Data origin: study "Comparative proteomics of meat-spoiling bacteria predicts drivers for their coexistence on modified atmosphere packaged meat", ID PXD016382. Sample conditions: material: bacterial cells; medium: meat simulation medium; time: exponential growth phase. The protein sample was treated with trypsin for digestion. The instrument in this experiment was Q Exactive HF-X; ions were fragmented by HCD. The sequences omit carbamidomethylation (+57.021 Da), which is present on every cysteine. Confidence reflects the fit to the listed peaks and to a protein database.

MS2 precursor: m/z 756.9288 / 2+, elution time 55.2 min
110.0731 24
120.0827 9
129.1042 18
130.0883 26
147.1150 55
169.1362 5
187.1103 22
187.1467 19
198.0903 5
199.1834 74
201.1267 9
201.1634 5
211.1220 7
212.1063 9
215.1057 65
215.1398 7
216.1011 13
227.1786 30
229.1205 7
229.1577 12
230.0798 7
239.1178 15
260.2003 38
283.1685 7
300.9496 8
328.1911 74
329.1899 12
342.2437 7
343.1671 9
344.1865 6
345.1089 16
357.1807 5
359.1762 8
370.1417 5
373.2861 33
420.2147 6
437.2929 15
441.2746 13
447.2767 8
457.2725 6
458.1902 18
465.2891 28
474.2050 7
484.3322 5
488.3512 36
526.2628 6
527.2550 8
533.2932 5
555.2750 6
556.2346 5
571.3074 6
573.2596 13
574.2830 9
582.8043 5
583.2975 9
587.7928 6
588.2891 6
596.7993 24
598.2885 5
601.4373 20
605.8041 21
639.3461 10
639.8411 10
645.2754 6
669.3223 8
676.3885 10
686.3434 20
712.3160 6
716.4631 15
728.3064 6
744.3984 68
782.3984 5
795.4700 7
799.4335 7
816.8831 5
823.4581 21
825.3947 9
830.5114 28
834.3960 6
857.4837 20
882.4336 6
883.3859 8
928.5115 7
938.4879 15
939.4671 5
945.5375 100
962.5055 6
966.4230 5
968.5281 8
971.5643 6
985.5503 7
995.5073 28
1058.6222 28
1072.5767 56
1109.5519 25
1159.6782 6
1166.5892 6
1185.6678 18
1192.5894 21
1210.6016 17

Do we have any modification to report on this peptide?
Negative.

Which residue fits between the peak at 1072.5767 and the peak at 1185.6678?
Gap: 113.0911 | Match: leucine or isoleucine (L/I) | Residue mass: 113.0841

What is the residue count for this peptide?
Number of residues: 14.

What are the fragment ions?
129.10 [y1-H2O+], 130.09 [y1-NH3+], 147.12 [y1+], 187.11 [a2+], 201.13 [y2-NH3+], 215.11 [b2+], 328.19 [b3+], 420.21 [y4+], 441.27 [b4+], 527.26 [PNLSD internal], 598.29 [PNLSDA internal], 639.35 [b6-NH3+], 744.40 [y7+], 857.48 [y8+], 985.55 [y9+], 1072.58 [y10+], 1185.67 [y11+]

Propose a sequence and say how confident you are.
DVLISQLPNLSDAK, probability 99%

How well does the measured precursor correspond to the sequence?
The calculated m/z is 756.9170, so the error is +15.5 ppm.

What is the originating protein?
Class I SAM-dependent methyltransferase (BTBSAS_10280, A0A1D2LXR1, Brochothrix thermosphacta), residues 301 to 314.